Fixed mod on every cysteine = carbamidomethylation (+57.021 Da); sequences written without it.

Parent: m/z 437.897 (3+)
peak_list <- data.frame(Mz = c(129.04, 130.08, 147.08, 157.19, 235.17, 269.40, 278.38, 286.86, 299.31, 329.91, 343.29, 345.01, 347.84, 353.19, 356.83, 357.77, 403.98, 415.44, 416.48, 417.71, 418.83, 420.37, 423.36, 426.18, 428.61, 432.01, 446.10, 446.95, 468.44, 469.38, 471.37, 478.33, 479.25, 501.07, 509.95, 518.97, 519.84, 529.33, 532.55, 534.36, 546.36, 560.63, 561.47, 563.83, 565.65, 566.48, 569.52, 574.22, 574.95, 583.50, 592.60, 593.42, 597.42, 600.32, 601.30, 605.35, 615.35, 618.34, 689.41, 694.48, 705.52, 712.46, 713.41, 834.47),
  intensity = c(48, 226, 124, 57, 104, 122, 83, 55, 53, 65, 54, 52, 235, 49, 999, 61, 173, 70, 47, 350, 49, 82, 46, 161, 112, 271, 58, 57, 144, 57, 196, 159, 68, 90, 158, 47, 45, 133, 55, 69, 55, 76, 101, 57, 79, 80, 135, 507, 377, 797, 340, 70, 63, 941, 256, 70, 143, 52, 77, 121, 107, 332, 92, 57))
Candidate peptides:
  RVSWAPHTTEK | confident, 99%
Modified residues: none
Matched intensity: 62%
Observed mass: 1310.669 Da
Stretches of unproven order: R1-S3
Matched peaks: 356.83 y6++; 600.32 b5; 583.50 b10++; 574.22 b10-H2O++; 417.71 b7++; 712.46 y6; 432.01 precursor-H2O+++; 601.30 b5 isotope; 347.84 y6-H2O++; 130.08 y1-NH3; 478.33 y4; 509.95 b9-H2O++; 468.44 b8++; 615.35 y5; 569.52 y10-H2O++; 529.33 b4; 147.08 y1; 713.41 y6 isotope; 479.25 y4 isotope; 834.47 b7; 343.29 b3; 518.97 b9++

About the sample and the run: Species: Trypanosoma brucei brucei TREU927. The sample: strain: TREU927; material: affinity-purified mitoribosomal small subunit assembly intermediate. Digestion was done with trypsin. Which instrument? LTQ Orbitrap Elite. The fragment scans are low resolution (about ±0.5 m/z).